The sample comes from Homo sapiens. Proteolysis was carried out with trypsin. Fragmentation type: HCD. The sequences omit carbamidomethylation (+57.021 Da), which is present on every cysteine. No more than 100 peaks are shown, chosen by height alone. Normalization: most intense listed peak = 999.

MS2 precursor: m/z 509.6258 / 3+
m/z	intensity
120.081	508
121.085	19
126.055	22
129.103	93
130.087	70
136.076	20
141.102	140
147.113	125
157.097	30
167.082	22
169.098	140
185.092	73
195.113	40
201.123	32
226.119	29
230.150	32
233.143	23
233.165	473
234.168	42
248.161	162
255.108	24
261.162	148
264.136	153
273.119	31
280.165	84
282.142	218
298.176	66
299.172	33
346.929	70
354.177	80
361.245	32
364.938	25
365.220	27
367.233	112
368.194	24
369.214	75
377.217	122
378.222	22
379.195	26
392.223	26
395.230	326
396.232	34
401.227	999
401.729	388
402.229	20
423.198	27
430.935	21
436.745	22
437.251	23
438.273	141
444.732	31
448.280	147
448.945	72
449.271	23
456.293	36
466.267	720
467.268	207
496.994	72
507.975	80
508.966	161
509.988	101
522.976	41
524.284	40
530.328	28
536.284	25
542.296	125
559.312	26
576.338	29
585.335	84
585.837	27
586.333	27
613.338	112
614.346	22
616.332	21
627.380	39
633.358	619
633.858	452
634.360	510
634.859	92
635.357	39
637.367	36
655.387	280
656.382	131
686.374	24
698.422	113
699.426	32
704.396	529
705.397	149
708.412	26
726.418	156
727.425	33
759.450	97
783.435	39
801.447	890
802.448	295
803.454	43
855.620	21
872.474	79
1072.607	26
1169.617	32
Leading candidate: FLPPSLAPAGQSLTK
Estimated confidence: confident
Elemental formula: C71H115N17O20
Calculated monoisotopic mass: 1525.8504 Da
Precursor error: +3.4 ppm
Matched intensity: 78%
Bond coverage: 13 of 14
From protein: Mesoderm posterior protein 2 (MESP2, Q0VG99)
Protein positions: 107-121
Taxon: Homo sapiens
Ion assignments: y1+ (147.113); y2+ (248.161); y3+ (361.245); y4+ (448.280); y5+ (576.338); y6+ (633.358); y7+ (704.396); y8+ (801.447); y8++ (401.227); y9+ (872.474); y9++ (436.745); y11+ (1072.607); y12++ (585.335); b2+ (261.162); b5+ (542.296); b6+ (655.387); b7+ (726.418); y1-H2O+ (129.103); y1-NH3+ (130.087); y2-H2O+ (230.150); y5-NH3+ (559.312); y6-NH3+ (616.332); y7-H2O+ (686.374); y8-H2O+ (783.435); y8-H2O++ (392.223); b4-H2O+ (437.251); b5-H2O+ (524.284); b6-H2O+ (637.367); b7-H2O+ (708.412); a2+ (233.165); a7+ (698.422); int. AP-CO (141.102); int. PS-CO (157.097); int. PS-H2O (167.082); int. AP (169.098); int. PS (185.092); int. PP (195.113); int. SL (201.123); int. PAG (226.119); int. GQS-H2O (255.108); int. GQS (273.119); int. PSL-H2O (280.165); int. PSL (298.176); int. PAGQ (354.177); int. PSLA (369.214); int. LPPS (395.230); int. PPSLA (466.267); imm F (120.081); imm F isotope (121.085); a2+ isotope (234.168); int. LPPS isotope (396.232); y8++ isotope (401.729); y8++ 2nd isotope (402.229); int. PPSLA isotope (467.268); y12++ isotope (585.837); y12++ 2nd isotope (586.333); y6+ isotope (634.360); a7+ isotope (699.426); y7+ isotope (705.397); b7+ isotope (727.425); y8+ isotope (802.448); y8+ 2nd isotope (803.454)